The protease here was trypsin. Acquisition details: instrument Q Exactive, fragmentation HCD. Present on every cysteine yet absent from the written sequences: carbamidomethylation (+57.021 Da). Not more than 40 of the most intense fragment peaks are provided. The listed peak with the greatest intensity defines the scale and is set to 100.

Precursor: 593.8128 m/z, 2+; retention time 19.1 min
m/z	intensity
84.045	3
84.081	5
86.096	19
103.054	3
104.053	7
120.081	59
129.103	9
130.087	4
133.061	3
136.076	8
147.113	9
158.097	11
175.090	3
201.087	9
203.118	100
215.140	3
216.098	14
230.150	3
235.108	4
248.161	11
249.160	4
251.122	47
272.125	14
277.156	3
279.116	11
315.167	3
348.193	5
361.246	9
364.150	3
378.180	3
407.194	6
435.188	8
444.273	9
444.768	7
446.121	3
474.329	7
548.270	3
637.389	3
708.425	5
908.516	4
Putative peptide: FMAEAYILTK, 99%
Modified residues: none | Monoisotopic mass: 1185.6104 Da | Bonds covered: 7 of 9 | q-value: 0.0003 | Precursor neutral mass: 1185.611 Da | Residues whose order the peaks leave open: F1-M2, A3-E4
Fragment ions:
84.045 imm. E-H2O
84.081 imm. K-NH3
86.096 imm. L/I
104.053 imm. M
120.081 imm. F
129.103 y1-H2O+
130.087 y1-NH3+
136.076 imm. Y
147.113 y1+
201.087 int. AE
215.140 int. LT
230.150 y2-H2O+
235.108 int. AY
248.161 y2+
249.160 int. YI-CO
251.122 a2+
272.125 int. AEA
277.156 int. YI
279.116 b2+
348.193 int. AYI
361.246 y3+
364.150 int. EAY
435.188 int. AEAY
474.329 y4+
637.389 y5+
708.425 y6+
908.516 y8+